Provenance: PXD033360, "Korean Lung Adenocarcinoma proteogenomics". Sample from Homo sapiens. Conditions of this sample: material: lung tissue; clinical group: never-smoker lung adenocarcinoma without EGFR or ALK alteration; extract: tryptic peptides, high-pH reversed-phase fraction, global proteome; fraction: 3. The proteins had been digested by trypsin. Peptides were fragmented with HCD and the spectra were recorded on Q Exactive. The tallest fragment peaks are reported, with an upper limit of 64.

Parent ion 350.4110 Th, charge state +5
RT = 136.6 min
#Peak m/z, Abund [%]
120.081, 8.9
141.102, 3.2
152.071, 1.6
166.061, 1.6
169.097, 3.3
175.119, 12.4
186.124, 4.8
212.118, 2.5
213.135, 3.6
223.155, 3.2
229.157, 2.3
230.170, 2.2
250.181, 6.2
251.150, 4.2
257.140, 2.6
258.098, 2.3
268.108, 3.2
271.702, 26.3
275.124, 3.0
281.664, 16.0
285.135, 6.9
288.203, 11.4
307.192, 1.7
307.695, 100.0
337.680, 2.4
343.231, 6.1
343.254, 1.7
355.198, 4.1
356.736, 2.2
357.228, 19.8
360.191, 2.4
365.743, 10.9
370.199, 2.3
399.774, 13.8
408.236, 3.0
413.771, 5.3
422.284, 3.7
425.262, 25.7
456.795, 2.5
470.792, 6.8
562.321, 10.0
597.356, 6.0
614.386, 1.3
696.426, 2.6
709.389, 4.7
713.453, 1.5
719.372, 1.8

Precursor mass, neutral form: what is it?
Subtract 1.00728 from the m/z and multiply the result by 5: 1747.019 Da.

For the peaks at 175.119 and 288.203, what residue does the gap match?
Gap of 113.084 observed, consistent with residue mass 113.084 for leucine or isoleucine (L/I).

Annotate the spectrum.
y1 = 175.119 | y2 = 288.203 | y3 = 425.262 | y3^2 = 213.135 | y4 = 562.321 | y4^2 = 281.664 | y5 = 709.389 | y5^2 = 355.198 | b1 = 343.254 | b2^2 = 250.181 | b3 = 614.386 | b3^2 = 307.695 | b4 = 713.453 | b4^2 = 357.228 | b5^2 = 413.771 | b6^2 = 470.792 | y3-NH3 = 408.236 | b3-NH3 = 597.356 | b4-NH3 = 696.426 | int(HL-CO) = 223.155 | int(HL) = 251.150 | int(FH-CO) = 257.140 | int(HH) = 275.124 | int(FH) = 285.135 | immonium F = 120.081 | whole tag = 230.170

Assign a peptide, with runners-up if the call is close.
- (+229.16)-IRDVINVFHHLR (99%)

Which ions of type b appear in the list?
b1, b2, b3, b4, b5 and b6.

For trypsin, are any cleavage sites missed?
missed=1; after R2.